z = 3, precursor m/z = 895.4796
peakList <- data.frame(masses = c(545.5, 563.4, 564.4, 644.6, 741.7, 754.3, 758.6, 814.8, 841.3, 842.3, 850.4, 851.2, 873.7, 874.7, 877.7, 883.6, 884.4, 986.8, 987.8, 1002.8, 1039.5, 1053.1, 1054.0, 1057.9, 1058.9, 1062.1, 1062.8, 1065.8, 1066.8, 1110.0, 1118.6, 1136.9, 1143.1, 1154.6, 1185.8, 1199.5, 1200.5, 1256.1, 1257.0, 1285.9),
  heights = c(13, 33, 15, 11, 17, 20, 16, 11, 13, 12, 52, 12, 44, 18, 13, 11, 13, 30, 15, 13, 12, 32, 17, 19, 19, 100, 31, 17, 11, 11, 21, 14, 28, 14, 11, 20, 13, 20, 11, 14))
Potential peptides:
  ASGYALPENVGLITLQALDNGDALLR: probable, 90%
Mods: none
Mass error: -0.4 ppm
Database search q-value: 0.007
Residues the ladder does not order: A1-A5, P7-V10, G11-I13, T14-L15, G21-L24
Peak labels:
545.5,b6-H2O
563.4,b6
564.4,b6 isotope
644.6,y6
741.7,b15-H2O²⁺
758.6,y7
814.8,b16²⁺
841.3,b17-H2O²⁺
850.4,b17²⁺
873.7,y8
874.7,y8 isotope
986.8,y9
987.8,y9 isotope
1002.8,b10
1057.9,y10
1062.1,y20²⁺
1118.6,y21²⁺
1185.8,y11
1199.5,b24²⁺
1256.1,b25²⁺
1285.9,b13

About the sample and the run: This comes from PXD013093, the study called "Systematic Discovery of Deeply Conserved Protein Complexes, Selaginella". Sample species: Selaginella moellendorffii. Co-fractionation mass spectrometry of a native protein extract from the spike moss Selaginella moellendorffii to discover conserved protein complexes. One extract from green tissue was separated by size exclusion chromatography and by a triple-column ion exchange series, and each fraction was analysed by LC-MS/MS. Proteolysis was carried out with trypsin. Acquired on Orbitrap Fusion Lumos. MS2 resolution: low (0.5 m/z tolerance).